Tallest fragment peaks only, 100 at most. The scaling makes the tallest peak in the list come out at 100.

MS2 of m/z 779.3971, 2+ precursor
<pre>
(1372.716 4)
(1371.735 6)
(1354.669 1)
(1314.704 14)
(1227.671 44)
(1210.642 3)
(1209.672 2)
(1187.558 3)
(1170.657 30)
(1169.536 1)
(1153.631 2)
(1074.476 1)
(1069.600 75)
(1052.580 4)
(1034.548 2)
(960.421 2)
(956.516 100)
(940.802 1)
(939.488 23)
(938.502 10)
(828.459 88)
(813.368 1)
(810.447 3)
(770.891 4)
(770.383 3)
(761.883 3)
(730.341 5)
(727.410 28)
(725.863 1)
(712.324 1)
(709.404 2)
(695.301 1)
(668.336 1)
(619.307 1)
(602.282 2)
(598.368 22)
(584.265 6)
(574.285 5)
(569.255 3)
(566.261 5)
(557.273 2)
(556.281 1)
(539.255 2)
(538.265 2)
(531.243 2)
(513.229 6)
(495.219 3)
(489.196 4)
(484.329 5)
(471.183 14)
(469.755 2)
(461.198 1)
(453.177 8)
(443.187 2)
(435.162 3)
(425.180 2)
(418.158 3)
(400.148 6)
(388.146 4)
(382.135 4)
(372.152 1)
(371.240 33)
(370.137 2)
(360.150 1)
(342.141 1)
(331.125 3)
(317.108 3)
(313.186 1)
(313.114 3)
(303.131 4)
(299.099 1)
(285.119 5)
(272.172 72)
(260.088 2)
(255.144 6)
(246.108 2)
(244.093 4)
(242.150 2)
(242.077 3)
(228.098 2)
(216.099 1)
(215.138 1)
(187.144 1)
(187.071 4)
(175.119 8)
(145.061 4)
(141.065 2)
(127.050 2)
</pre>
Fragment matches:
y8: 956.516
y7: 828.459
y9: 1069.600
y2: 272.172
y11: 1227.671
y3: 371.240
y10: 1170.657
y6: 727.410
y8-NH3: 939.488
y5: 598.368
b6-H2O: 471.183
y12: 1314.704
y8-H2O: 938.502
y1: 175.119
y13: 1371.735
b7-H2O: 584.265
y2-NH3: 255.144
y4: 484.329
b8: 730.341
a7: 574.285
b3: 244.093
a4: 303.131
b6: 489.196
y9-NH3: 1052.580
internal GS: 145.061
parent-NH3++: 770.891
b2: 187.071
b5: 388.146
y11-NH3: 1210.642
b12: 1187.558
internal N(+0.98)GS-H2O: 242.077
b4-H2O: 313.114
internal N(+0.98)GSG: 317.108
y7-H2O: 810.447
b4: 331.125
y11-H2O: 1209.672
internal SGT: 246.108
b7: 602.282
b5-H2O: 370.137
y8-H2O++: 469.755
b10: 960.421
internal N(+0.98)GS: 260.088
y10-NH3: 1153.631
internal GS-H2O: 127.050
internal SGT-H2O: 228.098
internal LQ: 242.150
y6-H2O: 709.404
b9-H2O: 813.368
a5: 360.150
b12-H2O: 1169.536
b11: 1074.476
a6: 461.198
b8-H2O: 712.324
a3: 216.099
internal TL-CO: 187.144
internal TL: 215.138
Ranking:
1) AN(+0.98)GSGTLQTENIVPR - 98%
Elemental formula: C64H108N20O25 | Matched intensity: 89% | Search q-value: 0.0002 | Order not shown by the fragments: A1-N2

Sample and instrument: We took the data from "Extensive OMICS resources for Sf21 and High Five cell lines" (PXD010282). The study's record names Spodoptera frugiperda and Trichoplusia ni. Experimental condition: strain: High Five; material: cells; extract: tryptic peptides, high pH reversed-phase prefractionated; method: MaxQuant Andromeda peak list, HCD FTMS. The protease here was trypsin. Fragments with a clear isotope pattern were recalculated as singly charged ions.